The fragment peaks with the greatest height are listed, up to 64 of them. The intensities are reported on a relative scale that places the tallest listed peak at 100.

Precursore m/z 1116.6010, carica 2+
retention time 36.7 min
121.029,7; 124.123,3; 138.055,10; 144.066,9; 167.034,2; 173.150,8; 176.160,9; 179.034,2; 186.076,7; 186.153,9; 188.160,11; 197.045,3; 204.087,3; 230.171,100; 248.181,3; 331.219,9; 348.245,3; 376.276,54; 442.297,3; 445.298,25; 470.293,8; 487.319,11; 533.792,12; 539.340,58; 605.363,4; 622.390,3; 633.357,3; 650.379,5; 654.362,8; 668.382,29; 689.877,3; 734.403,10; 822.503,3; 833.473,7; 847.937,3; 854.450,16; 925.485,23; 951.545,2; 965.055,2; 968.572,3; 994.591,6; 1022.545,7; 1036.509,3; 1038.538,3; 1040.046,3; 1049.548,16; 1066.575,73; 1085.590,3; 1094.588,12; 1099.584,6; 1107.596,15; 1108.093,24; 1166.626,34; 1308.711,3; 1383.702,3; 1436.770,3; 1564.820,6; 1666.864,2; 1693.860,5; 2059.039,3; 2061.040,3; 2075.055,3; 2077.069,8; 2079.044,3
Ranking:
1) [TMT6plex]-TRYTVTDLQAGEEYK[TMT6plex]: firm, 99%
Modifications: a TMT 6/10/11-plex tag on the N-terminus and a TMT 6/10/11-plex tag on K15; Error: +1.6 ppm; Intensity explained: 73%; Cleavages seen: 10 of 14; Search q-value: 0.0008; Species: Mus musculus
Matched peaks: cleaved tag at 230.17, b7 at 1066.58, y2 at 539.34, y1 at 376.28, y8 at 1166.63, y3 at 668.38, p-NH3²⁺ at 1108.09, y6 at 925.49, b7-NH3 at 1049.55, y5 at 854.45, p-H2O²⁺ at 1107.60, b7²⁺ at 533.79, b2 at 487.32, b4-NH3 at 734.40, b1 at 331.22, b9²⁺ at 654.36, b2-NH3 at 470.29, b5-NH3 at 833.47, b12 at 1564.82, b13 at 1693.86, b3 at 650.38, y7-NH3 at 1036.51, a3 at 622.39, b3-NH3 at 633.36, b10²⁺ at 689.88, b6 at 951.55

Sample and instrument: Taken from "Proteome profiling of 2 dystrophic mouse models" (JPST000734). Sample source (organism): Mus musculus. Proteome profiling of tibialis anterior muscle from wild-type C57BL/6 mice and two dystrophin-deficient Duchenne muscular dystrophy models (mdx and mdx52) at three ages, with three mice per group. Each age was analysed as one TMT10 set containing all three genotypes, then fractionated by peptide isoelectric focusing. Conditions of this sample: strain: C57BL/6 background; material: tibialis anterior muscle; health: mixed: healthy and Duchenne muscular dystrophy models; time: 16 weeks of age; multiplexed genotypes: wild type, mdx, mdx52 (3 mice each); fraction: IEF fraction 71. The proteins had been digested by trypsin. Precursors were fragmented using HCD; instrument: Q Exactive.